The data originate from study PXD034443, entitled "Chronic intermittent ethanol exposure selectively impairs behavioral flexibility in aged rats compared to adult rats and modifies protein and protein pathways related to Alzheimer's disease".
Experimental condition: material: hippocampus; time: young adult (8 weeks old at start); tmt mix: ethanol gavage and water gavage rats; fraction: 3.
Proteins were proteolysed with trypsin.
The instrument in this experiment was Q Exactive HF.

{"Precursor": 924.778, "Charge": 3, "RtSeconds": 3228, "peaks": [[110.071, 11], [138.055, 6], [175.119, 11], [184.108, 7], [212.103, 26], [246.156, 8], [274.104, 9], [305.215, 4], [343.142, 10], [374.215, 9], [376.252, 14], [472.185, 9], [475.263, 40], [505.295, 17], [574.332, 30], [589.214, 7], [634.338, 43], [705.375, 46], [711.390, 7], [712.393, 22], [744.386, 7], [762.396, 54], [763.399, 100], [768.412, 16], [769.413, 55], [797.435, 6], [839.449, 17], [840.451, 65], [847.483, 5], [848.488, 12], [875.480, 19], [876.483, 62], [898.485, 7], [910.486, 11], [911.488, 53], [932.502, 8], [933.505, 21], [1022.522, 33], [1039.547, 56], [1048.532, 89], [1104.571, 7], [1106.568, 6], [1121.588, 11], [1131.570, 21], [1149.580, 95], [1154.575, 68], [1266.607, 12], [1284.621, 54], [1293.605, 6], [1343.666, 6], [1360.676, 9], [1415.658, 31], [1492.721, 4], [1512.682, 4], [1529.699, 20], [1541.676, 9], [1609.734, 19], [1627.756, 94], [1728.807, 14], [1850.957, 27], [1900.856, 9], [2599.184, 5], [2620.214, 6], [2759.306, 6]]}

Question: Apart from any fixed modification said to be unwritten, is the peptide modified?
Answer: Modified: yes (a TMTpro tag on the N-terminus).

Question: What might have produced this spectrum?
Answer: (+304.21)-AEEAGIGDTPNMEDQAAGHVTQAR - 99%

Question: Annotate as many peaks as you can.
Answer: 110.07 = imm. H, 175.12 = y1, 246.16 = y2, 274.10 = int GDT, 305.22 = whole tag, 343.14 = int PNM, 374.22 = y3, 376.25 = b1, 472.19 = int PNME, 475.26 = y4, 505.30 = b2, 574.33 = y5, 634.34 = b3, 705.38 = b4, 711.39 = y6, 744.39 = b5-H2O, 762.40 = b5, 768.41 = y7, 839.45 = y8, 847.48 = a6, 875.48 = b6, 910.49 = y9, 932.50 = b7

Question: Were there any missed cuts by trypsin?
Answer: None were missed.